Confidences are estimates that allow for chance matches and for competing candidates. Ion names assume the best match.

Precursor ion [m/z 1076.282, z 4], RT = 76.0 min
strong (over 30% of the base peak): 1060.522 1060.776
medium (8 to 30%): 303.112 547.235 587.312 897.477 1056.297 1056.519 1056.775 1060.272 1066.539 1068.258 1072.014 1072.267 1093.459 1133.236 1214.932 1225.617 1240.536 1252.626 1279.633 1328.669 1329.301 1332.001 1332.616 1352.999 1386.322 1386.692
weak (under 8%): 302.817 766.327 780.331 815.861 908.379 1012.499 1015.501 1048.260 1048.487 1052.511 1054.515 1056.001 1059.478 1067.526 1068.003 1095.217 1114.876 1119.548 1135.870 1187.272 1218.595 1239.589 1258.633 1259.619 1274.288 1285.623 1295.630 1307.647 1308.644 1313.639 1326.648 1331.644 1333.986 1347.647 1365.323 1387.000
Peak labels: 587.312: y6; 897.477: y10; 1012.499: y11 +D; 1225.617: y13 +GR; 1279.633: y34^3; 1333.986: y35^3 +Y; 1352.999: y36^3 +G; 303.112: b3 +NMG; 1135.870: b28^3; 1307.647: y14-17; 1060.272: p-64^4; 1072.014: p-17^4; 1060.522: p-64^4 13C; 1060.776: p-64^4 13C2; 1072.267: p-17^4 13C; 1308.644: y14-17 13C
Putative peptide: NMGYYDYISPRFM[Oxidation]TLLGHSRPIWYVGRDPAAAPATGNK
Confidence: uncertain, 50%
Other contenders: NM[Oxidation]GYYDYISPRFMTLLGHSRPIWYVGRDPAAAPATGNK (outside chance, 10%)
Localization is not certain.
Measured neutral mass: 4301.099 Da

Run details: Sample species: Mus musculus. Recorded for this sample: strain: NRAS-mutated mouse melanoma cells; material: cultured melanoma cells; medium: HAM F-12 with 10% fetal bovine serum; extract: anti-ARAF immunoprecipitation, on-bead tryptic digest. enzyme=trypsin. Peptides were fragmented with HCD and the spectra were recorded on Q Exactive HF-X.